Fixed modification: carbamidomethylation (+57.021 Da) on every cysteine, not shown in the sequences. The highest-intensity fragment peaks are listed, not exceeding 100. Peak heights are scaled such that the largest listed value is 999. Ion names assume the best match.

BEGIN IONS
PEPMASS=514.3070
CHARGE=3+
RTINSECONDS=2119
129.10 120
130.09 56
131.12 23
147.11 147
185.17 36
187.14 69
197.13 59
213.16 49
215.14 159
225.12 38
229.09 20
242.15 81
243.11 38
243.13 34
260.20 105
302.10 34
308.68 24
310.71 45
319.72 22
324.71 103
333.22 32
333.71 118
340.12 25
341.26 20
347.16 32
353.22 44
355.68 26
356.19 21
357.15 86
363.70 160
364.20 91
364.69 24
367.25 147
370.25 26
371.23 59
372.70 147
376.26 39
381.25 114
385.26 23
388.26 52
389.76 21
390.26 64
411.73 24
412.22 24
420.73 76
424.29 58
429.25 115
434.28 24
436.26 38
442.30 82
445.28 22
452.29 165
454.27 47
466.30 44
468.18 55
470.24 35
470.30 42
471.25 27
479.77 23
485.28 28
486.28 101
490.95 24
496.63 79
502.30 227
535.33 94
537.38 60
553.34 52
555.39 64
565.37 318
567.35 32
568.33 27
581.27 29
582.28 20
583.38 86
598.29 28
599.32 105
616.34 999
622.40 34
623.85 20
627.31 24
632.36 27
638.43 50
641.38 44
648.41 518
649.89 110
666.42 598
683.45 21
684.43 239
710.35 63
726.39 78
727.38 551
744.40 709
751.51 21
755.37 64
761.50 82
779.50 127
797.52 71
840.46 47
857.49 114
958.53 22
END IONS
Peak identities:
129.10,y1-H2O
130.09,y1-NH3
147.11,y1
185.17,int. VL-CO
213.16,int. VL
215.14,a2
225.12,b2-H2O
229.09,int. NN
242.15,int. LQ
243.11,int. QN
243.13,b2
260.20,y2
308.68,y5^2+
333.71,b6-H2O^2+
341.26,int. LKV
353.22,b3-H2O
357.15,int. QNN
370.25,y3-H2O
371.23,b3
372.70,y6^2+
388.26,y3
390.26,b7-H2O^2+
420.73,y7-NH3^2+
429.25,y7^2+
442.30,a4
452.29,b4-H2O
470.24,int. LQNN
470.30,b4
479.77,y8^2+
485.28,y4-NH3
502.30,y4
555.39,a5
565.37,b5-H2O
568.33,b10-H2O^2+
583.38,b5
616.34,y5
632.36,b11-H2O^2+
641.38,y11-NH3^2+
649.89,y11^2+
666.42,b6-H2O
684.43,b6
727.38,y6-NH3
744.40,y6
779.50,b7-H2O
797.52,b7
840.46,y7-NH3
857.49,y7
958.53,y8
ID: ELKVLTLQNNQLK
Confidence: 99%
Calculated mass: 1539.8984 Da
Precursor mass error: +0.5 ppm
Observed mass: 1539.899 Da
Order not shown by the fragments: E1-L2

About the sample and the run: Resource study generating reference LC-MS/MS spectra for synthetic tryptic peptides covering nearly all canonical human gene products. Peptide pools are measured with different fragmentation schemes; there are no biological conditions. Recorded for this sample: run type: standard. Fragmentation was carried out by HCD. The peptides are synthetic standards.